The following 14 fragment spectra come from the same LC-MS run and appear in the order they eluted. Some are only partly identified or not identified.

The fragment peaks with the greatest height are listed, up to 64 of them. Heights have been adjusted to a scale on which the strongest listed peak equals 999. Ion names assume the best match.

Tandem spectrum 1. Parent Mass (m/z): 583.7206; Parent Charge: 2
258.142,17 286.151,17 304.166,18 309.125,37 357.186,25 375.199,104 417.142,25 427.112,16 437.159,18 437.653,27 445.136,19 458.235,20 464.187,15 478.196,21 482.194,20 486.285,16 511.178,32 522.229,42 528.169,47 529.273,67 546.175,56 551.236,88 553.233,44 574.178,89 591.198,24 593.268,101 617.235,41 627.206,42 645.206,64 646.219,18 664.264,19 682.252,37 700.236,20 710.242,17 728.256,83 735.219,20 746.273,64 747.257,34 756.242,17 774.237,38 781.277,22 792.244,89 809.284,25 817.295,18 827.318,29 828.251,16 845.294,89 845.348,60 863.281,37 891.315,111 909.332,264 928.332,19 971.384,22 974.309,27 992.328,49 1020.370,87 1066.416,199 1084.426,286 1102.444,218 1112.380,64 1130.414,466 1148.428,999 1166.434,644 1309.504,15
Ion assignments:
y2 304.17
y3 375.20
y4 522.23
y5 593.27
y6 746.27
y7 909.33
b4 574.18
b5 645.21
b6 792.24
b7 863.28
b8 992.33
y2-18 286.15
y3-18 357.19
y4-64 458.24
y5-64 529.27
y6-18 728.26
y7-18 891.32
y8-17 1020.37
b5-18 627.21
b6-18 774.24
b8-18 974.31
a4 546.18
precursor 1166.43
Best hit: EQYEAM[Oxidation]AER, carrying an aluminium ion in place of three protons (+23.958 Da) at an undetermined site
Confidence in the match: 0.90
Could also be: nothing close

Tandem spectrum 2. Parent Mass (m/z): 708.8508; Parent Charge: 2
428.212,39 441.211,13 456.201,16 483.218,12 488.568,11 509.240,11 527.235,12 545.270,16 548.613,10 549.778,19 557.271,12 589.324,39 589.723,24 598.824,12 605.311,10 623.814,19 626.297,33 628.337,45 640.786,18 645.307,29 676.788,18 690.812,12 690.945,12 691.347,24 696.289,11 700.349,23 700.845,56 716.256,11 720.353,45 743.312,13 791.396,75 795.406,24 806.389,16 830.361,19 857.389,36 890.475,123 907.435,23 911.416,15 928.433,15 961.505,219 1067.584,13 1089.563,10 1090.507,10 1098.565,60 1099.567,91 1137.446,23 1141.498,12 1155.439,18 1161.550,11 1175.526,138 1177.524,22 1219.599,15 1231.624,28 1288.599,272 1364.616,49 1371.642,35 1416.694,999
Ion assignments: nothing assigned
Best hit: no reliable match

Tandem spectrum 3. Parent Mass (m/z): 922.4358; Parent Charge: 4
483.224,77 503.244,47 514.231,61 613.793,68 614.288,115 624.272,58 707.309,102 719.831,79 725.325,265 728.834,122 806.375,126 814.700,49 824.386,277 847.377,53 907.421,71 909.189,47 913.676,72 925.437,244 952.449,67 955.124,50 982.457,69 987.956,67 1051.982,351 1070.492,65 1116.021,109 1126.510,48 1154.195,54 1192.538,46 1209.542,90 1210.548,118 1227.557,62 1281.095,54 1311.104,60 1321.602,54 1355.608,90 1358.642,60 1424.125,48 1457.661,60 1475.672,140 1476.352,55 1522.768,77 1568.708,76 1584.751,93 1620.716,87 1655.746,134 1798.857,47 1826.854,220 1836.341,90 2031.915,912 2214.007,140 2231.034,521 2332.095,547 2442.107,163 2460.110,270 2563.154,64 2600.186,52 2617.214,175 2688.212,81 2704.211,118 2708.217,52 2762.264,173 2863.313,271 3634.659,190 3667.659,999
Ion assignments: nothing assigned
Best hit: unassigned

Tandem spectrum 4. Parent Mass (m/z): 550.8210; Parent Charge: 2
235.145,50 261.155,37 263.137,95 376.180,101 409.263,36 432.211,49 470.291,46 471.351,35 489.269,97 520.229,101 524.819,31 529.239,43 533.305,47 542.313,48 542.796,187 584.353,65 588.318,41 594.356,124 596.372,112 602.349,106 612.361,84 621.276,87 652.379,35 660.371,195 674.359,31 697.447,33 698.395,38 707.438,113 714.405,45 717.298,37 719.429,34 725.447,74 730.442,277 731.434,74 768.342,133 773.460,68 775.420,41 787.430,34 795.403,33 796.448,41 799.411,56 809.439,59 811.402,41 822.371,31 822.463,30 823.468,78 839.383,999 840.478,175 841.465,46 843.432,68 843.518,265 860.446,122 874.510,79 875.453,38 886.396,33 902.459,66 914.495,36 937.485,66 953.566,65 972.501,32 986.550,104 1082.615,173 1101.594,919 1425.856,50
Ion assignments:
y2 261.16
y3 376.18
y4 489.27
y5 602.35
y6 730.44
y7 843.52
b5 612.36
b6 725.45
b7 840.48
b5-18 594.36
b6-18 707.44
b7-18 822.46
b8-17 937.49
int KLLN[Deamidated] 470.29
Best hit: EQIKLLN[Deamidated]NK
Confidence in the match: 0.99
Could also be: nothing close
Calculated monoisotopic mass: 1099.6237 Da; Matched intensity: 24%; Residues the ladder does not order: E1-Q2, N8-K9

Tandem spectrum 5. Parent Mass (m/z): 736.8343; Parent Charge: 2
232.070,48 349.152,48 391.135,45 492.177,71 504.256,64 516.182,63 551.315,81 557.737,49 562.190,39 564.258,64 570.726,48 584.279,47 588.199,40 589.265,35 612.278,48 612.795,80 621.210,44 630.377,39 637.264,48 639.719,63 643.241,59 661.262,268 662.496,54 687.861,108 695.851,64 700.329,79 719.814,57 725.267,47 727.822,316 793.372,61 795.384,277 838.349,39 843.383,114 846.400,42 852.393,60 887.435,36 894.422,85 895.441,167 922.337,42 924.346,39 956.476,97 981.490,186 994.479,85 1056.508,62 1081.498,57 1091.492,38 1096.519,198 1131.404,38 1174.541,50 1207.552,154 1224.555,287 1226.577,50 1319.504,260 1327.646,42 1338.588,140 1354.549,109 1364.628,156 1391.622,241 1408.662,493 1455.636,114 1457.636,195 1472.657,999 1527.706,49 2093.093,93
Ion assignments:
y4 551.32
y6 795.38
y8 981.49
y9 1096.52
y10 1224.56
y10^2 612.80
b4 492.18
b8 922.34
y10-17 1207.55
b5-17 562.19
b6-17 661.26
a3 349.15
precursor-18^2 727.82
precursor 1472.66
Best hit: TM[Oxidation]QDSVEDFK[Formyl]TK
Confidence in the match: 0.25
Could also be: TM[Oxidation]QDSVEDFKTK[Formyl] [0.10]
Same sequence; the site is what is uncertain.

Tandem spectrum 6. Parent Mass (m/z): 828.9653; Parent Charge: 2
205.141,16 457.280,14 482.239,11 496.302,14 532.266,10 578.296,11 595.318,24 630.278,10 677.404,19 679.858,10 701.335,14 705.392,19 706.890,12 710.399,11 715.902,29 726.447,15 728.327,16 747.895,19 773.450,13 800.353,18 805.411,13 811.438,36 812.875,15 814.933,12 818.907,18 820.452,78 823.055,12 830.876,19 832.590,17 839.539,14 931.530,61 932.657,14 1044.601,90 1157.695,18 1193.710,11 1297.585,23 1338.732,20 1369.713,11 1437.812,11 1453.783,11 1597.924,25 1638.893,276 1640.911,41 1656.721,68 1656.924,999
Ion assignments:
y7 773.45
y9 931.53
y10 1044.60
y11 1157.70
b14 1453.78
y14-17^2 706.89
b5-18 482.24
b6-18 595.32
precursor-17^2 820.45
precursor 1656.92
Best hit: QVANSIITGNKIVN[Deamidated]GK
Confidence in the match: 0.20
Could also be: QVANSIITGN[Deamidated]KIVNGK [0.05]
Same sequence; the site is what is uncertain.

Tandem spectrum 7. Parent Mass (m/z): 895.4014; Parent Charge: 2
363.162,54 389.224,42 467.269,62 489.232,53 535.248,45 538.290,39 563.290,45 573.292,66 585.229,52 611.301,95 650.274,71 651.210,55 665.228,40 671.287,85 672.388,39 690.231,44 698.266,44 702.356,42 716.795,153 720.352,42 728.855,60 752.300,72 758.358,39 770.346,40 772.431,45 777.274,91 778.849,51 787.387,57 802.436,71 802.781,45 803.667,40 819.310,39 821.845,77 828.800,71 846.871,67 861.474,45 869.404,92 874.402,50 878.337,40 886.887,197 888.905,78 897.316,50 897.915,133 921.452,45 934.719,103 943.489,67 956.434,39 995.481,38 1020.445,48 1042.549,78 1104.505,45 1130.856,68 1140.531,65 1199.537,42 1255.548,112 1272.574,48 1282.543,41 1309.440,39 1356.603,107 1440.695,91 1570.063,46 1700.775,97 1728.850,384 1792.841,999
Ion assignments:
y7 671.29
y8 770.35
y9 869.40
y10 956.43
y12 1140.53
y13 1255.55
y14 1356.60
b3 363.16
b5 535.25
b6 650.27
b10 1020.45
y7-98 573.29
y12-98 1042.55
y17-18 1700.78
precursor-17^2 886.89
Best hit: AYQATDPSSVVS[Phospho]VGGGSK
Confidence in the match: 0.55
Could also be: AYQATDPSSVVSVGGGS[Phospho]K [0.30]
Same sequence; the site is what is uncertain.

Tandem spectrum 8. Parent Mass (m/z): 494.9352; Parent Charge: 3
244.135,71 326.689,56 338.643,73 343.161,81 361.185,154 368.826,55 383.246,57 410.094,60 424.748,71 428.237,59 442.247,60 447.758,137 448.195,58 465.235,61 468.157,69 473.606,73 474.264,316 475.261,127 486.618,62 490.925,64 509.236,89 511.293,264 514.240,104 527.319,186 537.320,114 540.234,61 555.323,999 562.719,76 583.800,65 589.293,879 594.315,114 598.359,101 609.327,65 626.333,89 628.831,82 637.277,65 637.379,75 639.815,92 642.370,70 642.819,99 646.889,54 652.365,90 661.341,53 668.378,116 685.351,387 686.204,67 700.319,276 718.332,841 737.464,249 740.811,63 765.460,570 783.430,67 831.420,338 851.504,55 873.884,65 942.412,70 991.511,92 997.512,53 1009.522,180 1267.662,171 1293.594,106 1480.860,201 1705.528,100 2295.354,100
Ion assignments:
y3 361.19
y4 474.26
y5 589.29
y6 718.33
y7 831.42
y12^2 685.35
b5 555.32
b6 652.37
b6^2 326.69
b7 765.46
b8^2 447.76
b9 1009.52
b11^2 626.33
y6-18 700.32
b5-18 537.32
b9-18 991.51
a7 737.46
Best hit: LSRPTPLEDLEGR
Confidence in the match: 0.99
Could also be: nothing close
Calculated monoisotopic mass: 1481.7838 Da; Matched intensity: 59%; Termini: one end was not made by the enzyme; Residues the ladder does not order: S2-T5, G12-R13

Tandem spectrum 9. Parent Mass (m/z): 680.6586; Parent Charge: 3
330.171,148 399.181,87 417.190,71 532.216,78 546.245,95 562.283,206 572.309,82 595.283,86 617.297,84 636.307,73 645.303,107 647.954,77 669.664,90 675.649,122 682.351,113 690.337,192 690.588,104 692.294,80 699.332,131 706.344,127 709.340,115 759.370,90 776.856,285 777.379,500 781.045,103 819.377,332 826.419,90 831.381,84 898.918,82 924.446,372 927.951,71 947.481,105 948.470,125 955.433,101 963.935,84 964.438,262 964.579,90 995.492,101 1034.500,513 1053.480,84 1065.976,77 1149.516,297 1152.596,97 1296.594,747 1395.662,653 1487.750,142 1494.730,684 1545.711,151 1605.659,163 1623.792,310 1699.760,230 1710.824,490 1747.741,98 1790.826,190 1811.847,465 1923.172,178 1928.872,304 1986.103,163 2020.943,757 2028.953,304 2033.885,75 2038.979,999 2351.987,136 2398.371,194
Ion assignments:
y5 562.28
y6 690.34
y7 819.38
y8 947.48
y9 1034.50
y10 1149.52
y11 1296.59
y12 1395.66
y13 1494.73
y14 1623.79
y15 1710.82
y16 1811.85
y17^2 963.94
b3 330.17
b4 417.19
b5 546.25
b6 645.30
y17-17^2 955.43
b4-18 399.18
b14-18^2 759.37
b16-18 1790.83
Best hit: LDTSEVVFN[Deamidated]SKEQGSWGR
Confidence in the match: 0.99
Could also be: nothing close
Calculated monoisotopic mass: 2038.9596 Da; Matched intensity: 44%; Residues the ladder does not order: G14-R18

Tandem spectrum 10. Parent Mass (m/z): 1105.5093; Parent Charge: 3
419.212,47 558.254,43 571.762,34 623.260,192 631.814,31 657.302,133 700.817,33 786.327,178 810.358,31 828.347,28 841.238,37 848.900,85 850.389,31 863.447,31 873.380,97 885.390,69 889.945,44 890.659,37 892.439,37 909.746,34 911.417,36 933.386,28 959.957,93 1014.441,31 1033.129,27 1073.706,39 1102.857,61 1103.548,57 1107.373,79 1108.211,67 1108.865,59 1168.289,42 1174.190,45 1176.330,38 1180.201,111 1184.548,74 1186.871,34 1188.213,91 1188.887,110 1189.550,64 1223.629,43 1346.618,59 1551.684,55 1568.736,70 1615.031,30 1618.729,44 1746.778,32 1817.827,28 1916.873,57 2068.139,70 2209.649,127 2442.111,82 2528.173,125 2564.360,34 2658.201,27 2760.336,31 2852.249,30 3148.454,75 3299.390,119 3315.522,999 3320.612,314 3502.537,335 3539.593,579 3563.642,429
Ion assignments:
y5 623.26
y6 786.33
y7 885.39
y8 1014.44
y9^2 571.76
y13 1568.74
y14^2 848.90
y21 2442.11
y23 2658.20
b6 657.30
b8 873.38
b15 1618.73
b16 1746.78
b17 1817.83
b18 1916.87
y13-17 1551.68
y20-17^2 1184.55
Best hit: VAEDLESEGLM[Oxidation]AEEVQAVQQQEVYGM[Dioxidation]MPR
Confidence in the match: 0.20
Could also be: VAEDLESEGLM[Oxidation]AEEVQAVQQQEVYGMM[Dioxidation]PR [0.20]
Same sequence; the site is what is uncertain.

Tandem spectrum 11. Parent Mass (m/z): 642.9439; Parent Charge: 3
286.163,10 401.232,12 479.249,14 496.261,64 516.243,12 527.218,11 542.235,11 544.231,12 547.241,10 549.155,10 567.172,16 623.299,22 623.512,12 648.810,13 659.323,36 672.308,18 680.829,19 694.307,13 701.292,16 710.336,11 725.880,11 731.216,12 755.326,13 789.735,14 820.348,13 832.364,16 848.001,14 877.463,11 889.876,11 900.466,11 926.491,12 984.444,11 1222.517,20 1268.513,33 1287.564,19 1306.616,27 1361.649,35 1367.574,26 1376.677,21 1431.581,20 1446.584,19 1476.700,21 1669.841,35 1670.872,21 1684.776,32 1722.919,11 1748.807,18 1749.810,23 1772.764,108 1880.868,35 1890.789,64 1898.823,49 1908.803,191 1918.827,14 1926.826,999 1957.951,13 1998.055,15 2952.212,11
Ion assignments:
y4 496.26
y5 659.32
y10^2 680.83
y13 1772.76
b5 567.17
b10 1268.51
b11 1431.58
y9-18^2 623.30
y10-17^2 672.31
precursor 1926.83
Best hit: GPSWDPFRDWYPHSR with an aluminium ion in place of three protons (+23.958 Da) (unlocalised)
Confidence in the match: 0.35
Could also be: nothing close

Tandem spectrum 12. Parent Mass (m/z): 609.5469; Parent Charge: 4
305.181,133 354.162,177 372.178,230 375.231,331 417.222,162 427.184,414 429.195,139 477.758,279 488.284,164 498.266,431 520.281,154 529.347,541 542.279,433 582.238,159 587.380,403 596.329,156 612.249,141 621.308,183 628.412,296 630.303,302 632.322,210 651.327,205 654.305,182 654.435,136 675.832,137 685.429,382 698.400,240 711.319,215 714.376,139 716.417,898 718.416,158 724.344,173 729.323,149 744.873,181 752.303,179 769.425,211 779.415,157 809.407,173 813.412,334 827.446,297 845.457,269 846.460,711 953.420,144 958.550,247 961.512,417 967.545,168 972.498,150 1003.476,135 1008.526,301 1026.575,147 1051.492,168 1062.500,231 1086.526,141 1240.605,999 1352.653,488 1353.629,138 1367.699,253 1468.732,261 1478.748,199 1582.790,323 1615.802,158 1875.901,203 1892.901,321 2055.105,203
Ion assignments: nothing assigned
Best hit: unassigned

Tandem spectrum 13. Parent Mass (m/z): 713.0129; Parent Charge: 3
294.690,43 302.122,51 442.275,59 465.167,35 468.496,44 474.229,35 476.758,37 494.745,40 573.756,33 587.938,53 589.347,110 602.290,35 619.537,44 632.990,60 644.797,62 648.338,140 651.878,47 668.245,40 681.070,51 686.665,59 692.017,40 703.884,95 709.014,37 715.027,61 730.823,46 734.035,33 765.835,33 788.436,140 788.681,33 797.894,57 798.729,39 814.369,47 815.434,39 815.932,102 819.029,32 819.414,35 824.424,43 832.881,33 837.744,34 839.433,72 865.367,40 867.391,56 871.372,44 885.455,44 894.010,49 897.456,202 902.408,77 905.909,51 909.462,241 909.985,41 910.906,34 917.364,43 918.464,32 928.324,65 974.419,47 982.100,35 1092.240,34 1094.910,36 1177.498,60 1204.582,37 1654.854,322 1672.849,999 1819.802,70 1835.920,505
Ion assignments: nothing assigned
Best hit: none found

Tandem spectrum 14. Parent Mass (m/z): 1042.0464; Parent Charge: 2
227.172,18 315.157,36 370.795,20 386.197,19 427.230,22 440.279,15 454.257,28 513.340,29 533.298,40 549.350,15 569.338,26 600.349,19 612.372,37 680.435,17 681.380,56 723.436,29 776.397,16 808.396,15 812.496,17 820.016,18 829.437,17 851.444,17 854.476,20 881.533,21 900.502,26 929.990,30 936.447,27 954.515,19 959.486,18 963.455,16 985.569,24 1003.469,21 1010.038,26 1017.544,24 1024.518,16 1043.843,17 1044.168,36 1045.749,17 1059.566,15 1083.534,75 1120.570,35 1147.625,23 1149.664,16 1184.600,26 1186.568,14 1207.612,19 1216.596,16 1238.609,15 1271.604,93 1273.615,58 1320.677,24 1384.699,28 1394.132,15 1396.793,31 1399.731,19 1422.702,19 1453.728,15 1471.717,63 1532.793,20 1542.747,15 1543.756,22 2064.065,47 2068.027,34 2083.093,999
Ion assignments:
y4 533.30
y6 808.40
y7 936.45
y8 1083.53
y9 1184.60
y10 1271.60
y11 1384.70
y12 1471.72
y13 1542.75
b7 612.37
b9 812.50
b12 1147.63
y9-64 1120.57
y10-64 1207.61
y12-18 1453.73
b8-18 681.38
b15-18 1532.79
precursor-64^2 1010.04
precursor 2083.09
y13 iso1 1543.76
Best hit: IGGSILASLSTFQQM[Oxidation]WISK
Confidence in the match: 0.95
Could also be: nothing close
Calculated monoisotopic mass: 2082.0820 Da; Matched intensity: 63%; Termini: one end was not made by the enzyme; Residues the ladder does not order: I1-L6, Q14-M15, W16-K19

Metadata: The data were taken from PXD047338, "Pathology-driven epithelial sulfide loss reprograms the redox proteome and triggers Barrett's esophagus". The sample comes from Homo sapiens. Digestion of the proteins employed trypsin. Data were collected on timsTOF Pro 2.